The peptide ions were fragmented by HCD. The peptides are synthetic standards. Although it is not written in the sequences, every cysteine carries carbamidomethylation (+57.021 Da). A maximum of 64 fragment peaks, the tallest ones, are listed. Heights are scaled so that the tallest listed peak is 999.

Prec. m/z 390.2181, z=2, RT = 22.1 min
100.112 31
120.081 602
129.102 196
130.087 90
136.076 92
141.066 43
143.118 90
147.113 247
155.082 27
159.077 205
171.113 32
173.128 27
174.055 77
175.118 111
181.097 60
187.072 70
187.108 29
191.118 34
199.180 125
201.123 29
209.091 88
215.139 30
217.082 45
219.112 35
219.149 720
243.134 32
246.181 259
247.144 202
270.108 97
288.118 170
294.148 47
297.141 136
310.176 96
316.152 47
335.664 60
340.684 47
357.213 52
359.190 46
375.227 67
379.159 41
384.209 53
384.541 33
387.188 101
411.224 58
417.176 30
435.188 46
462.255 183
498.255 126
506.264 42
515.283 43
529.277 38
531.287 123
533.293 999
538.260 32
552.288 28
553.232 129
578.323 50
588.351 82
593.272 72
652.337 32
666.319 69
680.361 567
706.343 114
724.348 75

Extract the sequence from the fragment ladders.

With m/z 390.2181 and charge 2+, the precursor has a neutral mass of 778.422 Da.

Here is the y series, read from the C-terminus and starting from water plus a proton (19.018):
y1 147.113: +128.095 = K
y2 246.181: +99.068 = V
y3 375.227: +129.046 = E
y4 462.255: +87.028 = S
y5 533.293: +71.038 = A
y6 680.361: +147.068 = F
What is left from the last y ion to MH+: 99.07 = V

Match: VFASEVK, calculated mass 778.423 Da.

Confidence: secure, 99%
Peak assignments:
* 147.113 = y1
* 246.181 = y2
* 375.227 = y3
* 462.255 = y4
* 533.293 = y5
* 680.361 = y6
* 340.684 = y6++
* 247.144 = b2
* 129.102 = y1-H2O
* 130.087 = y1-NH3
* 357.213 = y3-H2O
* 515.283 = y5-H2O
* 219.149 = a2
* 141.066 = int AS-H2O
* 159.077 = int AS
* 191.118 = int FA-CO
* 217.082 = int SE
* 219.112 = int FA
* 270.108 = int ASE-H2O
* 288.118 = int ASE
* 316.152 = int SEV
* 387.188 = int ASEV
* 435.188 = int FASE
* 120.081 = immonium F